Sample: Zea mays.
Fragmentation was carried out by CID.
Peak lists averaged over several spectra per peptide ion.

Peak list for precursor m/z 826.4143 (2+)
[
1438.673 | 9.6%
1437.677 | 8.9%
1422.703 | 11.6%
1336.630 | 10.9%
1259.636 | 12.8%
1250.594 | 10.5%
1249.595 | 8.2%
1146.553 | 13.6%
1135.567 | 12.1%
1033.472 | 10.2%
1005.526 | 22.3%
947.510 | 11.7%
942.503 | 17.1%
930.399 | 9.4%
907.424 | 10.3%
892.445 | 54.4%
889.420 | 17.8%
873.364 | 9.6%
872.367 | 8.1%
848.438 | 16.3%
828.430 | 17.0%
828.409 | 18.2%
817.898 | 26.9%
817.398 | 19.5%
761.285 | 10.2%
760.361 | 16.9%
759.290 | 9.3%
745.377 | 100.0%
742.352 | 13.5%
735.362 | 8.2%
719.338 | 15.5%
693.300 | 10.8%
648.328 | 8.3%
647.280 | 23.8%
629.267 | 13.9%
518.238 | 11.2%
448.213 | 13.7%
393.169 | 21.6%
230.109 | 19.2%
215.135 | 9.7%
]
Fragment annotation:
y(3)	448.21
y(5)	648.33
y(6)	745.38
y(7)	892.45
y(8)	1005.53
y(10)	1249.60
y(11)	1336.63
y(12)	1437.68
y(12)++	719.34
b(2)	215.14
b(5)	518.24
b(6)	647.28
b(7)	760.36
b(8)	907.42
b(6)-H2O	629.27
b(7)-H2O	742.35
b(8)-H2O	889.42
p-H2O++	817.40
p-H2O++ isotope	817.90
y(10) isotope	1250.59
y(12) isotope	1438.67
Call: TLTSDELFPSLWDK
Match confidence: almost certain, 99%
Other candidates: nothing close
Modified residues: none; Formula: C76H114N16O25; Calculated monoisotopic mass: 1650.8141 Da; Matched intensity: 63%